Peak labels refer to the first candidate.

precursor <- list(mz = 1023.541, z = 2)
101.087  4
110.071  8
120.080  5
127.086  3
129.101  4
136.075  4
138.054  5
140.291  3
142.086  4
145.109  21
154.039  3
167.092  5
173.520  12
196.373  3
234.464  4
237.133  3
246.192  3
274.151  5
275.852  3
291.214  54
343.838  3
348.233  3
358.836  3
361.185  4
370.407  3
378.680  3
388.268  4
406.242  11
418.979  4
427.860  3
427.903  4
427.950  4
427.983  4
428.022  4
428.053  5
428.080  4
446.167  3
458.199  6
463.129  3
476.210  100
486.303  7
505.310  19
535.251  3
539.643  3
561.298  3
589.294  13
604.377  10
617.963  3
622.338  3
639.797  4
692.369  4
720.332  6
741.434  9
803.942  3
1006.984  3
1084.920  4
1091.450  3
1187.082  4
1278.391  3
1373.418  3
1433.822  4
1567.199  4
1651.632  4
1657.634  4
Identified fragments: 291.214 [y1], 406.242 [y2], 505.310 [y3], 604.377 [y4], 741.434 [y5], 274.151 [b1], 361.185 [b2], 476.210 [b3], 589.294 [b4], 720.332 [b5], 458.199 [b3-H2O], 561.298 [a4], 237.133 [int(HV)], 110.071 [H immonium], 145.109 [intact tag]
Sequences that fit:
1) (itraq4)-ESDIMTTNGVIHVVDK(itraq4)	very strong
Theoretical neutral mass: 2045.0707 Da
Backbone bonds with an ion: 10 of 15
Species: Homo sapiens
Neutral mass: 2045.067 Da
Order taken from the database: T6-I11

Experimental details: Taxonomy: Homo sapiens. Experimental condition: material: brain vessel tissue; groups in itraq mix: control and three intracranial aneurysm subgroups (pooled). The digest was prepared with trypsin. Peptides were fragmented with HCD and the spectra were recorded on LTQ Orbitrap.